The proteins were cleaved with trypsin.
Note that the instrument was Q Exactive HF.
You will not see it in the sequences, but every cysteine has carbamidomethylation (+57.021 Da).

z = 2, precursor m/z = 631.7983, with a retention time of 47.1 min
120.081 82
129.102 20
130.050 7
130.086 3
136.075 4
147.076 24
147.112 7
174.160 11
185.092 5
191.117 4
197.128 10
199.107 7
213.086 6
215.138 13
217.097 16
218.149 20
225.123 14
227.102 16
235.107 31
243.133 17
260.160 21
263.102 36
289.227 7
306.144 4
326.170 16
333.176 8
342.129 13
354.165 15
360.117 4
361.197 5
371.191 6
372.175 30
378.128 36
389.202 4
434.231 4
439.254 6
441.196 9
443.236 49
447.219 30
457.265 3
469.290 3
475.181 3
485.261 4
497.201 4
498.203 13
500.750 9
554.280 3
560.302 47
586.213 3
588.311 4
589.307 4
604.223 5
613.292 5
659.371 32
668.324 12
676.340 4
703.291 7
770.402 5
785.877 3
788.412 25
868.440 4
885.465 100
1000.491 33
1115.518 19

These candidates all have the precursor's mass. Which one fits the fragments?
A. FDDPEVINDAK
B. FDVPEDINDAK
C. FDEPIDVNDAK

A
A count of matched b and y ions gives 17 for A, 10 for B and 8 for C.

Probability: 0.99
Peak identities: 147.112 = y1, 218.149 = y2, 333.176 = y3, 447.219 = y4, 560.302 = y5, 659.371 = y6, 788.412 = y7, 885.465 = y8, 443.236 = y8++, 1000.491 = y9, 500.750 = y9++, 1115.518 = y10, 263.102 = b2, 378.128 = b3, 475.181 = b4, 604.223 = b5, 703.291 = b6, 129.102 = y1-H2O, 130.086 = y1-NH3, 770.402 = y7-H2O, 868.440 = y8-NH3, 434.231 = y8-H2O++, 360.117 = b3-H2O, 586.213 = b5-H2O, 235.107 = a2, 185.092 = internal-DP-CO, 199.107 = internal-PE-CO, 213.086 = internal-DP, 227.102 = internal-PE, 326.170 = internal-PEV, 342.129 = internal-DPE, 439.254 = internal-PEVI, 441.196 = internal-DPEV, 668.324 = internal-PEVIND, 120.081 = Imm-F